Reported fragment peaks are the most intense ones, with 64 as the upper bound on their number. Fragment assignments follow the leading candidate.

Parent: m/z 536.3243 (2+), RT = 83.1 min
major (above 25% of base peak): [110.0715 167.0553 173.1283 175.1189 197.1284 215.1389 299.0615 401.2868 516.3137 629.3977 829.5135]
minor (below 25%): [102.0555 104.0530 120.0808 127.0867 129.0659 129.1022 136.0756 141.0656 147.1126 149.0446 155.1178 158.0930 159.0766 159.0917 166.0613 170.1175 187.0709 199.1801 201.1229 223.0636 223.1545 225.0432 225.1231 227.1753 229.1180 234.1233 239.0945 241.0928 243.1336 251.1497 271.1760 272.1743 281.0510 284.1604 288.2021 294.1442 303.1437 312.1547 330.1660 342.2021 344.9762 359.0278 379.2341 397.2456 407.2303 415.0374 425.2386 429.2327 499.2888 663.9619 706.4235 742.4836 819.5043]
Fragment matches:
175.1189	y1 +R
288.2021	y2 +L
401.2868	y3 +L
516.3137	y4 +D
629.3977	y5 +I
742.4836	y6 +I
829.5135	y7 +S
243.1336	b2 +EL
330.1660	b3 +S
158.0930	y1-17
271.1760	y2-17
499.2888	y4-17
225.1231	b2-18
312.1547	b3-18
425.2386	b4-18
102.0555	a1
215.1389	a2
173.1283	internal LS-28
199.1801	internal II-28
201.1229	internal LS
227.1753	internal II
229.1180	internal ID
342.2021	internal IID
429.2327	internal SIID
Possible peptides:
1. ELSIIDLLR - firm, 99%
Matched intensity: 59%
Bond coverage: 7 of 8
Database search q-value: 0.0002
Termini: one end was not made by the enzyme

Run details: Sampled organism(s): Drosophila melanogaster. Protease for the digest: trypsin. Fragmentation was carried out by HCD, with Q Exactive as the instrument.